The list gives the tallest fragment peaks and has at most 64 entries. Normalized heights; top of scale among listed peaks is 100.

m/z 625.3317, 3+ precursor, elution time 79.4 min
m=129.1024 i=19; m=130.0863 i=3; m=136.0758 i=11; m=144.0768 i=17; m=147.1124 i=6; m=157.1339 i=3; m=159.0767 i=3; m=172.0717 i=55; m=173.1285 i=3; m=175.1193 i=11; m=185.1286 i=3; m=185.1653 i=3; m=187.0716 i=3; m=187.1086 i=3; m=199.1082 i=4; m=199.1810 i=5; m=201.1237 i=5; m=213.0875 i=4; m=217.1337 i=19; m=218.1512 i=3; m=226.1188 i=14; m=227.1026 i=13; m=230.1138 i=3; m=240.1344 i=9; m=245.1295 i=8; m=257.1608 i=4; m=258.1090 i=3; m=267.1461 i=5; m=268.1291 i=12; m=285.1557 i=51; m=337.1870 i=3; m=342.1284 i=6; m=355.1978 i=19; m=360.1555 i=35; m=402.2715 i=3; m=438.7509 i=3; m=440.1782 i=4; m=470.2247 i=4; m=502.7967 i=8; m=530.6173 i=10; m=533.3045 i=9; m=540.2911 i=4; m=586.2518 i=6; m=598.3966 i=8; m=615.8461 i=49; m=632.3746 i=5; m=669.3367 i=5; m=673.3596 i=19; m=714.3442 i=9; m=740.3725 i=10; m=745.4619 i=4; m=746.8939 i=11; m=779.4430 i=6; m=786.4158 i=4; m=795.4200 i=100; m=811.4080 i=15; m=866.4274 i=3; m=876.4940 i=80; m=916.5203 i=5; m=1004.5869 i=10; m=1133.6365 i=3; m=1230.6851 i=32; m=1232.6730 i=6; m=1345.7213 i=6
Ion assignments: 175.1193 is y(1)+ | 533.3045 is y(5)+ | 632.3746 is y(6)+ | 779.4430 is y(7)+ | 876.4940 is y(8)+ | 438.7509 is y(8)++ | 1004.5869 is y(9)+ | 502.7967 is y(9)++ | 1133.6365 is y(10)+ | 1230.6851 is y(11)+ | 615.8461 is y(11)++ | 1345.7213 is y(12)+ | 673.3596 is y(12)++ | 746.8939 is y(13)++ | 795.4200 is y(14)++ | 530.6173 is y(14)+++ | 172.0717 is b(2)+ | 285.1557 is b(3)+ | 786.4158 is y(14)-H2O++ | 267.1461 is b(3)-H2O+ | 268.1291 is b(3)-NH3+ | 144.0768 is a(2)+ | 257.1608 is a(3)+ | 173.1285 is internal VT-CO | 199.1082 is internal PE-CO | 201.1237 is internal VT | 213.0875 is internal DP | 217.1337 is internal PF-CO | 227.1026 is internal PE | 245.1295 is internal PF | 337.1870 is internal PEK-H2O | 342.1284 is internal DPE | 355.1978 is internal PEK | 360.1555 is internal PFD | 470.2247 is internal DPEK | 586.2518 is internal PFDPE | 714.3442 is internal PFDPEK
Potential peptides:
1. NGIPFDPEKPFVTSGIR: high
PTMs: none
Formula: C86H132N22O25
Calculated monoisotopic mass: 1872.9734 Da
Cleavages seen: 12 of 16
Observed mass: 1872.973 Da

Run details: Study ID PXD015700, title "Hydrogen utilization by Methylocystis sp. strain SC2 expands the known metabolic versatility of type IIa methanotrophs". The sample was taken from Methylocystis hydrogenophila. The sample: strain: SC2; material: cells. Digestion enzyme: trypsin. Data acquired on Q Exactive.